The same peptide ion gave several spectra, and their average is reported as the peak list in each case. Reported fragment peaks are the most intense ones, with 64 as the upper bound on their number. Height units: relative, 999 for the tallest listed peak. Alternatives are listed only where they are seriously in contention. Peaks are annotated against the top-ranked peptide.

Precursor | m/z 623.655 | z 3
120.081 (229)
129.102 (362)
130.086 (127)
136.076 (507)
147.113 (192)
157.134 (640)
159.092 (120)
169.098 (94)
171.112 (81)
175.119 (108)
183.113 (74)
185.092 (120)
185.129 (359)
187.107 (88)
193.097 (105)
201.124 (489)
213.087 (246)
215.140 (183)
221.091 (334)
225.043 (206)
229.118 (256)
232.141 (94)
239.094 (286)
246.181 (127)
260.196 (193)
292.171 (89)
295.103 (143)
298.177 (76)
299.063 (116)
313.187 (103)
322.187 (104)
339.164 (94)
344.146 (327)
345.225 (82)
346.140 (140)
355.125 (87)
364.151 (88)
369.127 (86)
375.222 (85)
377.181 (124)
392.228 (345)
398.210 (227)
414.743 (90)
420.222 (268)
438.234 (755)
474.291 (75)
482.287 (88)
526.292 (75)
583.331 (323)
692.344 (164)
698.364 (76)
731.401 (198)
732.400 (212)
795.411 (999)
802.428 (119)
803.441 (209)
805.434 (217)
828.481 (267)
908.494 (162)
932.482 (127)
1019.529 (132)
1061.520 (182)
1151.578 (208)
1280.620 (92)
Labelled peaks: 175.119 = y1; 232.141 = y2; 345.225 = y3; 482.287 = y4; 583.331 = y5; 292.171 = y5²⁺; 698.364 = y6; 795.411 = y7; 398.210 = y7²⁺; 908.494 = y8; 1151.578 = y11; 1280.620 = y12; 221.091 = b2; 377.181 = b4; 1019.529 = y9-H2O; 193.097 = a2; 313.187 = internal-GVGV; 136.076 = immonium Y
Best match: YGVGVLEGGELPDTHLGR
How sure: 99%
Theoretical neutral mass: 1867.9428 Da; Share of listed intensity explained: 30%; Bonds covered: 12 of 17; Protein match: DNA ligase (ligA, P15042); Protein positions: 225-242; Species: Escherichia coli; Order not shown by the fragments: Y1-G2, V3-G4, V5-L6, G8-E10

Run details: This sample is of Escherichia coli origin. Fragmented by HCD.